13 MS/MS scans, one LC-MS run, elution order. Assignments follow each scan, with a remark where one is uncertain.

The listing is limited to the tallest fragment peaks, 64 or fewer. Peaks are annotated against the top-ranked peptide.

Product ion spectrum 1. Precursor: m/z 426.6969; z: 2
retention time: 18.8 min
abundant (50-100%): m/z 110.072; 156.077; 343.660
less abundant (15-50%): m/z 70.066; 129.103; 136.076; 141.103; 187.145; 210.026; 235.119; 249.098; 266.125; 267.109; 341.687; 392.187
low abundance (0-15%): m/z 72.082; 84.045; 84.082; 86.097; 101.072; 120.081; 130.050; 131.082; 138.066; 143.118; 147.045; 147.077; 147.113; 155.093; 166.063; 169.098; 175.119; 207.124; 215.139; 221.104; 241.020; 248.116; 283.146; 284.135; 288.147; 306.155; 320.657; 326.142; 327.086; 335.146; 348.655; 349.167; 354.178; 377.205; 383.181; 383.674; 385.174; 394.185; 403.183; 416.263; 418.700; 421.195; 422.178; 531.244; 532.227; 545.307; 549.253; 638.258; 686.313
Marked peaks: none
Call: not identified
Precursor neutral mass: 851.379 Da

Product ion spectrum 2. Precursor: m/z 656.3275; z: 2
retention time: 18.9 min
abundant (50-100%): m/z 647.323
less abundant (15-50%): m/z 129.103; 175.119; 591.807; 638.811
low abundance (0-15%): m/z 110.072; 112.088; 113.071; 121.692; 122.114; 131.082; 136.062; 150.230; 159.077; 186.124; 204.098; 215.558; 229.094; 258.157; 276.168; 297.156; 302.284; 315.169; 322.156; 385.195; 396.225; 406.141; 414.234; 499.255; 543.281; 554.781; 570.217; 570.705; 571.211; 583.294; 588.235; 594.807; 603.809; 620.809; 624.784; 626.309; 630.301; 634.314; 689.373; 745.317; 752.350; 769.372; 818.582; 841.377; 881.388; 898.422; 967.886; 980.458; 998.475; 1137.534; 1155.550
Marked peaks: 647.323 is precursor-H2O(2+), 591.807 is y9(2+), 175.119 is y1, 769.372 is y5, 881.388 is y6-NH3, 1137.534 is b9, 396.225 is b4-H2O, 626.309 is b6-H2O, 112.088 is immonium R-NH3, 385.195 is y5(2+), 414.234 is b4, 315.169 is b3, 159.077 is a2, 980.458 is y7-NH3, 297.156 is b3-H2O, 543.281 is b5, 752.350 is y5-NH3, 499.255 is y7(2+), 898.422 is y6, 583.294 is y9-NH3(2+), 554.781 is y8-NH3(2+), 186.124 is int GK
Call: EGKVETC[+71.0371]YRR
Assignment confidence: more likely than not, 70%
Also possible: something else [less likely, 30%]
Precursor neutral mass: 1310.640 Da

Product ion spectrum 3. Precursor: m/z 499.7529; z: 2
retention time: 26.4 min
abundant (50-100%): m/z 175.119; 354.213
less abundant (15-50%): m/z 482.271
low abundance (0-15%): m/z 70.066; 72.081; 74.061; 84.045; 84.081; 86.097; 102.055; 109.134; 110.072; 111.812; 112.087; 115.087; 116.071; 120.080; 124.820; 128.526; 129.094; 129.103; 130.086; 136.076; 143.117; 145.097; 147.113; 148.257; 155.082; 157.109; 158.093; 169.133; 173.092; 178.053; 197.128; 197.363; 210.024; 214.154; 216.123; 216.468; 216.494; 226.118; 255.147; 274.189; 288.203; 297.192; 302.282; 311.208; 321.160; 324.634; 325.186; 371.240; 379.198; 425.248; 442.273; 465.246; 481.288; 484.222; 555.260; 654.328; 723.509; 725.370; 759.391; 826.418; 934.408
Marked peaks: 145.097 is a2, 129.103 is y1-H2O, 173.092 is b2, 147.113 is y1, 555.260 is y4, 84.081 is immonium K-NH3, 654.328 is y5, 136.076 is immonium Y, 484.222 is y3, 321.160 is y2, 72.081 is immonium V, 74.061 is a1, 826.418 is y7, 130.086 is y1-NH3, 725.370 is y6, 155.082 is b2-H2O
Call: TATAVAYC[+71.0371]K
Assignment confidence: about even, 40%
Also possible: something else [about even, 60%]
Precursor neutral mass: 997.491 Da

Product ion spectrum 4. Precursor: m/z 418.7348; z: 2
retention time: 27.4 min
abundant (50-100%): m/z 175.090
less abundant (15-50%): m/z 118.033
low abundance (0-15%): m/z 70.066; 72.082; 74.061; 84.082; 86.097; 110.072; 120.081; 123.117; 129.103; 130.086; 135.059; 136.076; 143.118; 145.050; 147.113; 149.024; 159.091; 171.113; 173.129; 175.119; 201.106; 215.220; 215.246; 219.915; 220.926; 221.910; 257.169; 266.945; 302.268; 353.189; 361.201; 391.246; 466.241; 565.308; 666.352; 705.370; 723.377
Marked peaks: 86.097 is immonium L/I, 466.241 is y3, 175.119 is y1, 72.082 is immonium V, 565.308 is y4, 353.189 is y6-H2O(2+), 136.076 is immonium Y, 74.061 is immonium T, 723.377 is y6, 171.113 is b2, 143.118 is a2, 705.370 is y6-H2O, 666.352 is y5
Call: LGTVYQR
Assignment confidence: highly likely, 85%
Also possible: something else [less likely, 15%]
Protein: Imm downregulated 23 (Esi_0085_0010, D7G7Q2) | Precursor neutral mass: 835.455 Da

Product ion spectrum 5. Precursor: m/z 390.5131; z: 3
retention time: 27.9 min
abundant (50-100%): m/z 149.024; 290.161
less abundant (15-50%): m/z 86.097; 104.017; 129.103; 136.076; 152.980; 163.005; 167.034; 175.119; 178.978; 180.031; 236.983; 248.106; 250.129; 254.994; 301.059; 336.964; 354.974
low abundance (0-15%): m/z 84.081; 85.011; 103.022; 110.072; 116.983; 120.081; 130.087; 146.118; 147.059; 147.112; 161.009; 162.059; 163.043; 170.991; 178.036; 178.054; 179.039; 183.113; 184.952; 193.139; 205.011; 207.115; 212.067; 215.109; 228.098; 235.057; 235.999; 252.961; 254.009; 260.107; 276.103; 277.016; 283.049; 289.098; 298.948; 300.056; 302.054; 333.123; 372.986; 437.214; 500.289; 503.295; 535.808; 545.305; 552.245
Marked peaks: 175.119 is y1, 437.214 is y3, 120.081 is immonium F, 84.081 is immonium K-NH3, 552.245 is y4, 260.107 is b3
Call: MGATKEDFDR
Assignment confidence: less likely, 20%
Also possible: C[+71.0371]KVDTDFDR [less likely, 15%]; MATQVSDFDR [less likely, 5%]; something else [about even, 60%]
Precursor neutral mass: 1168.517 Da

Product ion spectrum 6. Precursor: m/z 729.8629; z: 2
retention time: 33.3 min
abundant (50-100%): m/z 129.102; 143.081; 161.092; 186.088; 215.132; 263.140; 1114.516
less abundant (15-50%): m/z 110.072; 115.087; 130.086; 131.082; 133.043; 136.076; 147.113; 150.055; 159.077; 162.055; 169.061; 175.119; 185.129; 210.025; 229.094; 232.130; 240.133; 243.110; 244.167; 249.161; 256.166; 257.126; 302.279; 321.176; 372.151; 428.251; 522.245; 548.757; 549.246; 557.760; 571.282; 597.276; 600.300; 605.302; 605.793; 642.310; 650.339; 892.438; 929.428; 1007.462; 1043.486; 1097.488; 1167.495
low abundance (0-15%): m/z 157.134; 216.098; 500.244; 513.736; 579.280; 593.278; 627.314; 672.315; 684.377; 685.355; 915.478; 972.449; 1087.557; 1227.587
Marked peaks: 186.088 is b2, 1114.516 is b12, 161.092 is y2, 143.081 is y2-H2O, 549.246 is b12-NH3(2+), 557.760 is b12(2+), 169.061 is b2-NH3, 548.757 is b12-H2O(2+), 256.166 is int AAL, 243.110 is b3, 522.245 is b11(2+), 600.300 is y13-NH3(2+), 605.793 is b13-NH3(2+), 372.151 is b4, 232.130 is y3, 1043.486 is b11, 1097.488 is b12-NH3, 257.126 is int NAA, 605.302 is b13-H2O(2+), 1227.587 is b13, 915.478 is y10, 513.736 is b11-NH3(2+), 1087.557 is y12, 972.449 is b10
Call: GQGETAADKNAALAAA
Assignment confidence: almost certain, 99%
Protein: ATP-citrate synthase (Esi_0175_0014, D7FN48) | Precursor neutral mass: 1457.711 Da

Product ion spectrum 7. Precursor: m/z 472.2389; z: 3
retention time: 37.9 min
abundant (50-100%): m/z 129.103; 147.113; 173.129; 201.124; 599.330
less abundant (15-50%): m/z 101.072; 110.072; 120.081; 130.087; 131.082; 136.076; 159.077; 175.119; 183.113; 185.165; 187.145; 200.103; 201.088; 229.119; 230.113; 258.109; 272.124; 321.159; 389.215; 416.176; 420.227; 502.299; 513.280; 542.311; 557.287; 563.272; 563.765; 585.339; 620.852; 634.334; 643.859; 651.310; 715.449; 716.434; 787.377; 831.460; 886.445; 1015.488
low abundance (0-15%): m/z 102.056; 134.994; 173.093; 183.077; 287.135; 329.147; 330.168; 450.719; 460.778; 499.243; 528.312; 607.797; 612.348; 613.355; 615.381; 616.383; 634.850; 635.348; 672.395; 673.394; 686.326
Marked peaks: 129.103 is y1-H2O, 201.124 is b2, 147.113 is y1, 173.129 is a2, 563.765 is y9-NH3(2+), 787.377 is y6, 101.072 is immonium Q, 321.159 is y2, 130.087 is y1-NH3, 1015.488 is y8, 886.445 is y7, 183.113 is b2-H2O, 563.272 is y9-H2O(2+), 651.310 is y11(2+), 557.287 is y4, 110.072 is immonium H, 420.227 is y3, 416.176 is int SAQE, 287.135 is int SAQ, 607.797 is y10(2+), 330.168 is int EVT, 329.147 is int AQE, 686.326 is y5, 102.056 is immonium E, 499.243 is y8-H2O(2+)
Call: ISAQEVTEHVC[+71.0371]K
Assignment confidence: highly likely, 90%
Protein: Small ribosomal subunit protein uS15 N-terminal domain-containing protein (Esi_0133_0088, D7FJH0) | Precursor neutral mass: 1413.695 Da

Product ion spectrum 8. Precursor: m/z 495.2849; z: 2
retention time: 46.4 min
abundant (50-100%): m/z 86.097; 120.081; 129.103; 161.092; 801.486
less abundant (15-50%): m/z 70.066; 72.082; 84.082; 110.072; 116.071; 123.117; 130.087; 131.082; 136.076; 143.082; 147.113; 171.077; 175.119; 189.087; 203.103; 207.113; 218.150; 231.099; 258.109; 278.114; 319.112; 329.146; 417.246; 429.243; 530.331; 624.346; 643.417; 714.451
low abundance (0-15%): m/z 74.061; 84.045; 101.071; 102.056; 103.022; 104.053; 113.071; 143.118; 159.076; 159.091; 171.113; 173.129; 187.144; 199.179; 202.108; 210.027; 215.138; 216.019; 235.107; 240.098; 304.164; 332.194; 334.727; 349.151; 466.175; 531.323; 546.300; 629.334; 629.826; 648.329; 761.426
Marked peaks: 129.103 is y1-H2O, 801.486 is y8, 161.092 is a2, 70.066 is immonium P, 189.087 is b2, 72.082 is immonium V, 84.082 is immonium K-NH3, 643.417 is y6, 147.113 is y1, 258.109 is b3-H2O, 171.077 is b2-H2O, 714.451 is y7, 130.087 is y1-NH3, 329.146 is b4-H2O, 74.061 is a1
Call: TSSAVATKPK
Assignment confidence: more likely than not, 80%
Also possible: something else [less likely, 20%]
Precursor neutral mass: 988.555 Da

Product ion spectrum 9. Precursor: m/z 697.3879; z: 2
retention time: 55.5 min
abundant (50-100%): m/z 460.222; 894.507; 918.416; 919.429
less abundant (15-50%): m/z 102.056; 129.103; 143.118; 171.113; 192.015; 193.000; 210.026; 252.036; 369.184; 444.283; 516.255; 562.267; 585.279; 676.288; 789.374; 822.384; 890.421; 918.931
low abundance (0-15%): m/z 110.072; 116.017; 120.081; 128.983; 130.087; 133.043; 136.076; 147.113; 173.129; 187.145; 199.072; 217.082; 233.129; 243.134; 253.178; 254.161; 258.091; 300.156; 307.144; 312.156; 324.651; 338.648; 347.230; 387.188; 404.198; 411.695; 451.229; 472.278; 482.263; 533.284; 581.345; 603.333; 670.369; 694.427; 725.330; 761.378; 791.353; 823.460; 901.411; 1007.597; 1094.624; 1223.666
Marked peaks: 894.507 is y8, 444.283 is y4, 171.113 is b2, 143.118 is a2, 102.056 is immonium E, 129.103 is y1-H2O, 1094.624 is y10, 147.113 is y1, 581.345 is y5, 387.188 is b4, 300.156 is b3, 1007.597 is y9, 694.427 is y6, 130.087 is y1-NH3, 451.229 is int AEIH, 110.072 is immonium H, 482.263 is b5-H2O, 1223.666 is y11, 347.230 is y3, 603.333 is y11-H2O(2+)
Call: GLESIAEIHPSIK
Assignment confidence: almost certain, 99%
Protein: Photosystem II extrinsic protein V (psbV, D1J771) | Precursor neutral mass: 1392.761 Da

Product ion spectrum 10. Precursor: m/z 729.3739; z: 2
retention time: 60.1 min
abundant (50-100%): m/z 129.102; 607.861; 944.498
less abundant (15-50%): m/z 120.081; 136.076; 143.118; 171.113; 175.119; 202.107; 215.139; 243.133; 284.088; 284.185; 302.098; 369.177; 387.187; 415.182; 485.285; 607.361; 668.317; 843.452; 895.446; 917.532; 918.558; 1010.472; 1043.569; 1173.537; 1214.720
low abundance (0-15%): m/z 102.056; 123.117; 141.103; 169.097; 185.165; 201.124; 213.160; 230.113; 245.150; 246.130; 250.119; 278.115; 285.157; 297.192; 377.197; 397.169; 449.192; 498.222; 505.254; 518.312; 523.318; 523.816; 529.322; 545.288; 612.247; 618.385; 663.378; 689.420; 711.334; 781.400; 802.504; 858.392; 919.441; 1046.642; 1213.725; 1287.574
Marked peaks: 944.498 is y8, 302.098 is b3, 1043.569 is y9, 843.452 is y7, 387.187 is a4, 284.088 is b3-H2O, 415.182 is b4, 895.446 is b9-H2O, 102.056 is a1, 397.169 is b4-H2O, 545.288 is y4
Call: EGDIVTIGQC[+57.0215]RPL
Assignment confidence: highly likely, 90%
Protein: Small ribosomal subunit protein uS17 (Esi_0002_0268, D7FQB6) | Precursor neutral mass: 1456.733 Da

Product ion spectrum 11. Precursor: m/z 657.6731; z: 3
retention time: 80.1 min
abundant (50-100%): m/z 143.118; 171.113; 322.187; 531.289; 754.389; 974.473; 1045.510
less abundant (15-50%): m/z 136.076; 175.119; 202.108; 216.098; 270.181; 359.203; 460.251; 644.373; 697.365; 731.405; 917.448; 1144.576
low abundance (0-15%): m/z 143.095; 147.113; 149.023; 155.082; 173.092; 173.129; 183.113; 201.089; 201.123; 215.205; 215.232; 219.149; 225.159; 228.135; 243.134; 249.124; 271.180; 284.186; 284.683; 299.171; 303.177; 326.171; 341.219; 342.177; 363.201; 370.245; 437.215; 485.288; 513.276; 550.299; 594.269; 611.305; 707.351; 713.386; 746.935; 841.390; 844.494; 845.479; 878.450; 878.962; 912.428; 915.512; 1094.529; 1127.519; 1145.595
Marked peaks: 531.289 is y5, 731.405 is y7, 460.251 is y4, 644.373 is y6, 216.098 is b2, 175.119 is y1, 359.203 is y3, 844.494 is y8, 611.305 is int PN[+0.9840]LGLD, 1127.519 is b11, 713.386 is y7-H2O, 342.177 is y3-NH3, 326.171 is int PN[+0.9840]L, 513.276 is y5-H2O, 878.450 is y17(2+)
Call: TNPN[+0.9840]LGLDTEALSLATPSR
Assignment confidence: highly likely, 85%
Also possible: something else [less likely, 15%]
Protein: Photosystem II extrinsic protein V (psbV, D1J771) | Precursor neutral mass: 1969.997 Da

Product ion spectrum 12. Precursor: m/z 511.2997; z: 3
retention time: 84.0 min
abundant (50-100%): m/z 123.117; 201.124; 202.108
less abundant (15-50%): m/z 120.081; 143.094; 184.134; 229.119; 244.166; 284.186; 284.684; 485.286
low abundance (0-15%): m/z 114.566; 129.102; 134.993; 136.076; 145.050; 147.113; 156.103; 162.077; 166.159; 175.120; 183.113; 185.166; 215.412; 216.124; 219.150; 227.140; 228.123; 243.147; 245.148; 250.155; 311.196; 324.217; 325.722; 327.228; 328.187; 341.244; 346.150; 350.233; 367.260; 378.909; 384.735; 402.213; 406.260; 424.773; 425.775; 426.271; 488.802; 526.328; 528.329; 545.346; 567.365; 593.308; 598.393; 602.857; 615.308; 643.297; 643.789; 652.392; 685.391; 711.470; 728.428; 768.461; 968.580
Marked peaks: 201.124 is a2, 229.119 is b2, 244.166 is y2, 602.857 is y11(2+), 227.140 is y2-NH3, 652.392 is y12(2+), 129.102 is y1-H2O, 545.346 is y10(2+), 488.802 is y9(2+), 147.113 is y1, 598.393 is y5, 424.773 is y7(2+), 328.187 is b3
Call: DLVDIAGHILLQPK
Assignment confidence: almost certain, 99%
Protein: Photosystem II extrinsic protein V (psbV, D1J771) | Precursor neutral mass: 1530.877 Da

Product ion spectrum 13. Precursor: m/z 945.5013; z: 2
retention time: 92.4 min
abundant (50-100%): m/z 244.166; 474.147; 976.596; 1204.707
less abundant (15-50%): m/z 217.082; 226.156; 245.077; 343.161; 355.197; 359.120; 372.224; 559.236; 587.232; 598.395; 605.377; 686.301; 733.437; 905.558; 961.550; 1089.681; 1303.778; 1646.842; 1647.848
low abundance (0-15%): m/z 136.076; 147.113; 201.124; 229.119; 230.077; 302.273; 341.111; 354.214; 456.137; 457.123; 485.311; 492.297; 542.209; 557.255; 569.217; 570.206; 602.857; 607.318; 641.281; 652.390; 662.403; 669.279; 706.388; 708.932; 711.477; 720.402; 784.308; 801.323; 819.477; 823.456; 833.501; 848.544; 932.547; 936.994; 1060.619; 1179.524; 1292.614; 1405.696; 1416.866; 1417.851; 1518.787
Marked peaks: 244.166 is y2, 474.147 is b4, 1204.707 is y11, 976.596 is y9, 1303.778 is y12, 587.232 is b5, 245.077 is b2, 905.558 is y8, 559.236 is a5, 598.395 is y5, 1647.848 is b15+i, 359.120 is b3, 1089.681 is y10, 355.197 is y3-NH3, 1646.842 is b15, 217.082 is a2, 372.224 is y3, 226.156 is y2-H2O, 686.301 is b6, 343.161 is int NDL, 485.311 is y4, 1292.614 is b12, 354.214 is y3-H2O, 230.077 is int ND, 147.113 is y1, 1179.524 is b11, 570.206 is b5-NH3, 1405.696 is b13, 456.137 is b4-H2O, 1518.787 is b14, 801.323 is b7, 711.477 is y6, 457.123 is b4-NH3, 848.544 is y7, 936.994 is precursor-NH3(2+), 708.932 is y13(2+), 569.217 is b5-H2O, 669.279 is b6-NH3, 1416.866 is y13, 652.390 is y12(2+), 602.857 is y11(2+), 229.119 is int DL, 341.111 is b3-H2O, 201.124 is int DL-CO, 784.308 is b7-NH3
Call: DENDLVDIAGHILLQPK
Assignment confidence: almost certain, 99%
Protein: Photosystem II extrinsic protein V (psbV, D1J771) | Precursor neutral mass: 1888.988 Da

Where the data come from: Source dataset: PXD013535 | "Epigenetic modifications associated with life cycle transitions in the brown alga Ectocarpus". Organism(s): Ectocarpus siliculosus. Protein cleavage by trypsin. The fragmentation method was HCD, and the measurements were made on Q Exactive HF-X.